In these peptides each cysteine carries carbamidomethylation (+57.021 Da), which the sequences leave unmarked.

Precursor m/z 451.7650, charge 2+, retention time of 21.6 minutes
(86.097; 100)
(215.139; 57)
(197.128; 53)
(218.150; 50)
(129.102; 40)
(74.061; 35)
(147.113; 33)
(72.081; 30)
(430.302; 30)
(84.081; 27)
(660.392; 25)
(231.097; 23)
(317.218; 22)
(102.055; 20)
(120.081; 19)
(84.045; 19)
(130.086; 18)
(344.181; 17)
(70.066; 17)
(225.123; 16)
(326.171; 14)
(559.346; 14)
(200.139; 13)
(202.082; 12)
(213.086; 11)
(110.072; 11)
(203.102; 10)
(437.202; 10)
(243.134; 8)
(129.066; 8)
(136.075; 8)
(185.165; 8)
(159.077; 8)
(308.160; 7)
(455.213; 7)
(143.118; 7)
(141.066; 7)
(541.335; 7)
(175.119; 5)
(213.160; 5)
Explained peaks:
| m/z | ion |
|---|---|
| 147.113 | y1+ +K |
| 218.150 | y2+ +A |
| 317.218 | y3+ +V |
| 430.302 | y4+ +L |
| 559.346 | y5+ +E |
| 660.392 | y6+ +T |
| 243.134 | b2+ +EL |
| 344.181 | b3+ +T |
| 129.102 | y1-H2O+ |
| 130.086 | y1-NH3+ |
| 200.139 | y2-H2O+ |
| 541.335 | y5-H2O+ |
| 225.123 | b2-H2O+ |
| 326.171 | b3-H2O+ |
| 455.213 | b4-H2O+ |
| 102.055 | a1+ |
| 215.139 | a2+ |
| 185.165 | int. LV-CO |
| 203.102 | int. TE-CO |
| 213.086 | int. TE-H2O |
| 213.160 | int. LV |
| 231.097 | int. TE |
| 72.081 | imm. V |
| 74.061 | imm. T |
| 84.045 | imm. E-H2O |
| 84.081 | imm. K-NH3 |
| 86.097 | imm. L/I |
Suggested sequence: ELTELVAK
Certainty: confident, 99%
Mods: none
Formula: C40H71N9O14
Calculated mass: 901.5120 Da
Share of listed intensity explained: 79%
Bond coverage: 6 of 7
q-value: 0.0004
Species: Roseburia intestinalis
Observed mass: 901.515 Da
Order taken from the database: E1-L2

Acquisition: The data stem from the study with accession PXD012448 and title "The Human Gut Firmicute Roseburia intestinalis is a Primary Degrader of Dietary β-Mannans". Sample from Roseburia intestinalis L1-82. Conditions of this sample: strain: L1-82; genome: PRJNA30005; medium: YCFA with 0.5% acetylated galactoglucomannan; time: mid-exponential phase. Enzyme: trypsin. Tandem mass spectra were obtained on Q Exactive by means of HCD fragmentation.